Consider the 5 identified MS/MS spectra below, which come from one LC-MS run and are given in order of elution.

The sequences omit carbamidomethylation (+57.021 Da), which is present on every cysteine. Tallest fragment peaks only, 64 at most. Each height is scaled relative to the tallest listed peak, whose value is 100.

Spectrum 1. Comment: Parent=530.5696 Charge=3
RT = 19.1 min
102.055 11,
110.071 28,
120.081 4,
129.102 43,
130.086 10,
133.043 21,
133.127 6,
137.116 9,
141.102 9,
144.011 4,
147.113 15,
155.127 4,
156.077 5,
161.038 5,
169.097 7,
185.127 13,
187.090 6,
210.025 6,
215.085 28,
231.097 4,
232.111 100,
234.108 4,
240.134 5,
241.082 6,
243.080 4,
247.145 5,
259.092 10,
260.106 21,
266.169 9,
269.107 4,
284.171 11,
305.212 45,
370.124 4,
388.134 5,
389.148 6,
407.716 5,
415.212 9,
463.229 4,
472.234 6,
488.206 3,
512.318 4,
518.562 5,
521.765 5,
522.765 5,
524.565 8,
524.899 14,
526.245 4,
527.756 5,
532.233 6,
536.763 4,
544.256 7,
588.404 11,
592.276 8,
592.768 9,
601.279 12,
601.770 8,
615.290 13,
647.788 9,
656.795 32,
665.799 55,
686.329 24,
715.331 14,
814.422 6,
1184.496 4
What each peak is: immonium E (102.055) | immonium H (110.071) | y(1)-H2O (129.102) | y(1)-NH3 (130.086) | a(1) (133.043) | y(1) (147.113) | int(EE-CO) (231.097) | a(2) (232.111) | int(EE-H2O) (241.082) | int(EE) (259.092) | b(2) (260.106) | int(MH) (269.107) | y(2) (284.171) | int(EEE-H2O) (370.124) | int(EEE) (388.134) | b(3) (389.148) | y(7)^2 (407.716) | y(3) (415.212) | y(8)-H2O^2 (463.229) | y(8)^2 (472.234) | b(8)^2 (488.206) | p-H2O^3 (524.565) | p-H2O^3 isotope (524.899) | y(4)-H2O (526.245) | y(9)-H2O^2 (527.756) | y(9)^2 (536.763) | y(4) (544.256) | y(10)-H2O^2 (592.276) | y(10)-NH3^2 (592.768) | y(10)^2 (601.279) | y(5) (615.290) | y(11)-H2O^2 (656.795) | y(11)^2 (665.799) | y(6) (686.329) | y(12)^2 (715.331) | y(7) (814.422)
Suggested sequence: CVEEEEKAAEMHK [very high, 99%]
Taxon: Homo sapiens
Residues the ladder does not order: none

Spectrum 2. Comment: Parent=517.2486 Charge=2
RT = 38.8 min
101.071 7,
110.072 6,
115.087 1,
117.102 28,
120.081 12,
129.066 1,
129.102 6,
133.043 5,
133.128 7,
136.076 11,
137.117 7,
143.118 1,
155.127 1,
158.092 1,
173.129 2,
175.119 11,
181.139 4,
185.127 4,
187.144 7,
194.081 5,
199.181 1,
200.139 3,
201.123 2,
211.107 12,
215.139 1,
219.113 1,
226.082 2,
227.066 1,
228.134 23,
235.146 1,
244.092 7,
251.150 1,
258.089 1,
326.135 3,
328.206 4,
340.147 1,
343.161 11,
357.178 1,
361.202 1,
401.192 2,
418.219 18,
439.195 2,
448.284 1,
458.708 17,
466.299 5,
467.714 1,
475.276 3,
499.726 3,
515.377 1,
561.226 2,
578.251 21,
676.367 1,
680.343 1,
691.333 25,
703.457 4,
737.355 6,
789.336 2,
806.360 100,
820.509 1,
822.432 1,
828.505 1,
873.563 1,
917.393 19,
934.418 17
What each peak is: immonium Q (101.071) | immonium C(cam) (133.043) | y(1)-NH3 (158.092) | y(1) (175.119) | a(2) (200.139) | b(2)-NH3 (211.107) | b(2) (228.134) | int(QD) (244.092) | b(3)-NH3 (326.135) | b(3) (343.161) | int(QDL) (357.178) | y(3)-NH3 (401.192) | y(3) (418.219) | y(7)-H2O^2 (458.708) | y(7)^2 (467.714) | y(4)-NH3 (561.226) | y(4) (578.251) | y(5) (691.333) | y(6)-NH3 (789.336) | y(6) (806.360) | y(7)-NH3 (917.393) | y(7) (934.418)
Suggested sequence: VQDLCGWR [very high, 99%]
Taxon: Homo sapiens
Residues the ladder does not order: G6-W7

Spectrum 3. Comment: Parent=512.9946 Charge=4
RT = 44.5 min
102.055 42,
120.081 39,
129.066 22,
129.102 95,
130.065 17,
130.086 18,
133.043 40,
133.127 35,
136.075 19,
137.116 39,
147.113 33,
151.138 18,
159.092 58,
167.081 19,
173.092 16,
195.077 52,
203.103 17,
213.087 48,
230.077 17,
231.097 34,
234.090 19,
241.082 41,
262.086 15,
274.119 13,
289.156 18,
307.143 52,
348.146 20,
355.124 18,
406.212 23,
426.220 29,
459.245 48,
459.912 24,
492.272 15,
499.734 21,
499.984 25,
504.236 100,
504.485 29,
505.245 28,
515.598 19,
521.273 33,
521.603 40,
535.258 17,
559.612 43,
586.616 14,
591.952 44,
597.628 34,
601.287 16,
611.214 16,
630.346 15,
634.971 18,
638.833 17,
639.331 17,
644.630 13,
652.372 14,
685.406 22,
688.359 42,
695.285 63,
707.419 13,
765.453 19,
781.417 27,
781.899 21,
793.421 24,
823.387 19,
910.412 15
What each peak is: a(1) (102.055) | y(1)-H2O (129.102) | y(1)-NH3 (130.086) | immonium C(cam) (133.043) | y(1) (147.113) | immonium W (159.092) | int(ND) (230.077) | a(2) (231.097) | b(2)-H2O (241.082) | y(2) (307.143) | y(5)^2 (348.146) | b(3)-H2O (355.124) | y(3) (406.212) | y(10)^3 (426.220) | y(11)^3 (459.245) | y(8)^2 (504.236) | y(12)^3 (521.273) | y(12)^3 isotope (521.603) | y(4) (535.258) | y(13)^3 (559.612) | y(14)^3 (597.628) | y(10)^2 (638.833) | y(10)^2 isotope (639.331) | y(11)^2 (688.359) | y(5) (695.285) | y(6) (823.387) | y(7) (910.412)
Suggested sequence: EENDWVRLPSKCEVCK [very high, 99%]
Taxon: Homo sapiens
Residues the ladder does not order: R7-L8

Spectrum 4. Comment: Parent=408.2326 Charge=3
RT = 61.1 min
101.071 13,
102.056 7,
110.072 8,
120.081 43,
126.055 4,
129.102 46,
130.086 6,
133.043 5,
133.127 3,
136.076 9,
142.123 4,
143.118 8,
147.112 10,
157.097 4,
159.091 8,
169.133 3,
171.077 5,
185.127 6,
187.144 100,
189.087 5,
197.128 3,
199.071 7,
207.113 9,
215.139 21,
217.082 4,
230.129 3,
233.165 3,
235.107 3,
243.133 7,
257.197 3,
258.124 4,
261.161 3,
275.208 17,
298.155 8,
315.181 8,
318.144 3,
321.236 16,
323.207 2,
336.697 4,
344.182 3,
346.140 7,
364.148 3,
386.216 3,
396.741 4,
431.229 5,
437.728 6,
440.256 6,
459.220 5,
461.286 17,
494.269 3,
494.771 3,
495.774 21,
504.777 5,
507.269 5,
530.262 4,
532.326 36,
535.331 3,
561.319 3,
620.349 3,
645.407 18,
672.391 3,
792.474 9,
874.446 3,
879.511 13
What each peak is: immonium E (102.056) | immonium F (120.081) | y(1)-H2O (129.102) | y(1)-NH3 (130.086) | y(1) (147.112) | immonium W (159.091) | int(LA) (185.127) | a(2) (187.144) | int(ES-CO) (189.087) | b(2)-H2O (197.128) | int(ES-H2O) (199.071) | int(SF-CO) (207.113) | b(2) (215.139) | int(ES) (217.082) | int(AW-CO) (230.129) | int(FL-CO) (233.165) | int(SF) (235.107) | int(LE) (243.133) | y(2)-H2O (257.197) | int(AW) (258.124) | int(FL) (261.161) | y(2) (275.208) | int(WK) (315.181) | y(5)^2 (323.207) | b(3) (344.182) | int(ESF-H2O) (346.140) | int(ESF) (364.148) | int(AWK) (386.216) | y(6)^2 (396.741) | y(7)^2 (440.256) | y(3) (461.286) | y(8)-H2O^2 (495.774) | y(8)^2 (504.777) | y(4) (532.326) | y(9)^2 (561.319) | y(5) (645.407) | y(6) (792.474) | y(7) (879.511)
Suggested sequence: TLESFLAWKK [very high, 99%]
Taxon: Homo sapiens
Residues the ladder does not order: none

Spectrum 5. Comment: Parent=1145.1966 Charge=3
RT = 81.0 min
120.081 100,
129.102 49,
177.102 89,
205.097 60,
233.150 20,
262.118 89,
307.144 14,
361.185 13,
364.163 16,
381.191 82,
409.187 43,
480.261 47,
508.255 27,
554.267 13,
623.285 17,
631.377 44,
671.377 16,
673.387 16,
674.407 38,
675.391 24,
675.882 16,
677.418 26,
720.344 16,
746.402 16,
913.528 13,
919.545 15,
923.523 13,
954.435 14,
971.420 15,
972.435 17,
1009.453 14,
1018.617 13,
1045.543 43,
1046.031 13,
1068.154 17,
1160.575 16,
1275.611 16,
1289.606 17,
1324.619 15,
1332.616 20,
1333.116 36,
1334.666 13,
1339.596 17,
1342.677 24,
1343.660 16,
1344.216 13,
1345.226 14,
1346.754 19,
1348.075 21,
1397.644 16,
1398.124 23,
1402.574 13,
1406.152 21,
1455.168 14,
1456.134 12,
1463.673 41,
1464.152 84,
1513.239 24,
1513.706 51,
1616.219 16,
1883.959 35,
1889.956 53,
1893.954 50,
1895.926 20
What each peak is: immonium F (120.081) | a(2) (177.102) | b(2) (205.097) | y(2) (233.150) | b(3) (262.118) | a(4) (381.191) | b(4) (409.187) | a(5) (480.261) | b(5) (508.255) | b(6) (623.285) | y(6) (631.377) | y(7) (746.402) | b(9) (971.420) | y(10) (1045.543) | y(11) (1160.575) | y(24)^2 (1275.611) | y(12) (1289.606) | y(25)^2 (1332.616) | y(25)^2 isotope (1333.116) | y(26)-NH3^2 (1397.644) | y(26)^2 (1406.152) | y(27)-NH3^2 (1455.168) | y(27)^2 (1463.673)
Suggested sequence: GFGFVDFNSEEDAKAAKEAMEDGEIDGNKVTL [high, 90%]
Taxon: Homo sapiens
Residues the ladder does not order: G1-F2, E10-M20, G23-I25, G27-V30, T31-L32

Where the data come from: The sample derives from Homo sapiens. Recorded for this sample: extract: whole proteome; method: triplex SILAC (light/medium/heavy), basic reversed-phase fractionation, Q Exactive; silac mix: light DMSO, medium lenalidomide 1 uM, heavy lenalidomide 10 uM; fraction: 01. The fragments were produced by HCD.